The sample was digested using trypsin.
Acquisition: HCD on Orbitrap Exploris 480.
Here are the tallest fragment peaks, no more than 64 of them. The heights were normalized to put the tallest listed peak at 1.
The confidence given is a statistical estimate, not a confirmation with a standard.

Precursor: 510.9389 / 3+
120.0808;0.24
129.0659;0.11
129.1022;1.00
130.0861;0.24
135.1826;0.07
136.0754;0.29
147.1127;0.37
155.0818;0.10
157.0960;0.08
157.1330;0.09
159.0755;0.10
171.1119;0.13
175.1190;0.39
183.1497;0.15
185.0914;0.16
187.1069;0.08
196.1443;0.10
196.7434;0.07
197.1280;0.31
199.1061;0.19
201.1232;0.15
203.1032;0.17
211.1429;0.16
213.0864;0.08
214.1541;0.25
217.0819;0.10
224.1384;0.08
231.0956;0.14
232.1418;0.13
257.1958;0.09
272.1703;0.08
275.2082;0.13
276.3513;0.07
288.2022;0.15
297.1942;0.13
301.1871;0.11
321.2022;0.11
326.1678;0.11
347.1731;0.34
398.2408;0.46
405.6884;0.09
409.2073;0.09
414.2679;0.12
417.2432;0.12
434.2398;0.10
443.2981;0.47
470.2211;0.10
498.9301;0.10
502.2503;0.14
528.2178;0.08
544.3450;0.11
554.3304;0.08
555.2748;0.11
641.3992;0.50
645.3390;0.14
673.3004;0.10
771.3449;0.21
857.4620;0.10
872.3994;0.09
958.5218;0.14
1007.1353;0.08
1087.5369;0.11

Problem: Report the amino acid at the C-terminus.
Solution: K = lysine.

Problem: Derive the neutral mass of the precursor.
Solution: Neutral mass = 3 × (m/z − 1.00728) = 1529.795 Da.

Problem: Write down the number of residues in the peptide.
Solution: 14 residues in total.

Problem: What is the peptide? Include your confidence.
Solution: QITTETDTPTPAKK
P(correct): 99%

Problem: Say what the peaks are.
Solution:
m/z 147.1127: y1
m/z 275.2082: y2
m/z 443.2981: y4
m/z 544.3450: y5
m/z 641.3992: y6
m/z 321.2022: y6^2+
m/z 958.5218: y9
m/z 645.3390: y12^2+
m/z 129.1022: y1-18
m/z 130.0861: y1-17
m/z 257.1958: y2-18
m/z 224.1384: b2-18
m/z 326.1678: b3-17
m/z 555.2748: b5-18
m/z 771.3449: b7-18
m/z 872.3994: b8-18
m/z 214.1541: a2
m/z 297.1942: internal PAK
m/z 398.2408: internal TPAK